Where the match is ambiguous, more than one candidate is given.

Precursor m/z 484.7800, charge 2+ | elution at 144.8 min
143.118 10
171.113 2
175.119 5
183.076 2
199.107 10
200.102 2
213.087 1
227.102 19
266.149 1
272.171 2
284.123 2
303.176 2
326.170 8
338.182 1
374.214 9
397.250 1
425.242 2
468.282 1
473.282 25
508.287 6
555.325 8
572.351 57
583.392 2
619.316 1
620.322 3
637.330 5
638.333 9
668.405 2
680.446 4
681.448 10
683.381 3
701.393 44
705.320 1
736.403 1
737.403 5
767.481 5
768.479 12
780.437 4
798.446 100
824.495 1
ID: GLPEVVAQR
Confidence in the match: 0.99
Modifications: none
Chemical formula: C42H73N13O13
Calculated mass: 967.5451 Da
Precursor error: +0.4 ppm
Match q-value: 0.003
Peptide ends: one end was not made by the enzyme
Order taken from the database: G1-L2
Fragment matches: 175.119 (y1 +R), 303.176 (y2 +Q), 374.214 (y3 +A), 473.282 (y4 +V), 572.351 (y5 +V), 701.393 (y6 +E), 798.446 (y7 +P), 171.113 (b2 +GL), 555.325 (y5-NH3), 683.381 (y6-H2O), 780.437 (y7-H2O), 143.118 (a2), 199.107 (internal PE-CO), 200.102 (internal AQ), 227.102 (internal PE), 326.170 (internal PEV), 425.242 (internal PEVV)

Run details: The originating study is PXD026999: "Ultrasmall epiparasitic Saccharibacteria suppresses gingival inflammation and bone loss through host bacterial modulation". Species: Schaalia odontolytica. The sample: material: cell wall; medium: brain heart infusion (BHI) broth; time: 24 h growth; extract: mutanolysin-released cell wall proteins. Digested with trypsin. Run on Orbitrap Fusion.